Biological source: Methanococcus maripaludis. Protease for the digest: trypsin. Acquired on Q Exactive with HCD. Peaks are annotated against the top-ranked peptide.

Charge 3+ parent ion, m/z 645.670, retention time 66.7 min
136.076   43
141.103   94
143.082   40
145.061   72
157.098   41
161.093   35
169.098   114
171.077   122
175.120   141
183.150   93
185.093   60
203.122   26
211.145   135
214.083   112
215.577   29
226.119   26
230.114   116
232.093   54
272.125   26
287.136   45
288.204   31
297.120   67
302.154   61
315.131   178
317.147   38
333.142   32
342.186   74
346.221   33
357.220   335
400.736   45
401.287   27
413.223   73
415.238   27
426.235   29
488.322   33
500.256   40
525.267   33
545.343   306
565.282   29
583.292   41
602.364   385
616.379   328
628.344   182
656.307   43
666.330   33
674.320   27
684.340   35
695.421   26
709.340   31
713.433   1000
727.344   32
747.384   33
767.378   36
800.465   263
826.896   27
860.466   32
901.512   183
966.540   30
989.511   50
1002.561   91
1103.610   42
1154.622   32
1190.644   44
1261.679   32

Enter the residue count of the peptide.
The peptide is 20 residues long.

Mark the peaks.
141.10 -> int(PA-CO) | 145.06 -> b2 | 157.10 -> int(SP-CO) | 169.10 -> int(PA) | 175.12 -> y1 | 183.15 -> int(PL-CO) | 185.09 -> int(SP) | 211.15 -> int(PL) | 214.08 -> b3-H2O | 226.12 -> int(PAG) | 232.09 -> b3 | 288.20 -> y2 | 315.13 -> b4-H2O | 333.14 -> b4 | 342.19 -> int(PLM) | 357.22 -> y7 2+ | 400.74 -> y8 2+ | 401.29 -> y3 | 413.22 -> int(PLMA) | 426.24 -> int(PAGSL) | 488.32 -> y4 | 500.26 -> int(PLMAS) | 525.27 -> b6-H2O | 545.34 -> y5 | 616.38 -> y6 | 656.31 -> b7-H2O | 674.32 -> b7 | 695.42 -> y7-H2O | 713.43 -> y7 | 727.34 -> b8-H2O | 800.47 -> y8 | 901.51 -> y9 | 1002.56 -> y10 | 1103.61 -> y11 | 1190.64 -> y12 | 1261.68 -> y13

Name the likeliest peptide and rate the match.
SGSTPLMASTTTSPAGSLIR - 99%

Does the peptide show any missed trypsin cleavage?
It has none.

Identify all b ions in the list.
b2, b3, b4 and b7.

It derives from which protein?
Pyruvate ferredoxin oxidoreductase beta subunit (porD, Q9P9E4), residues 145 to 164; number of other genes with the same peptide: 1.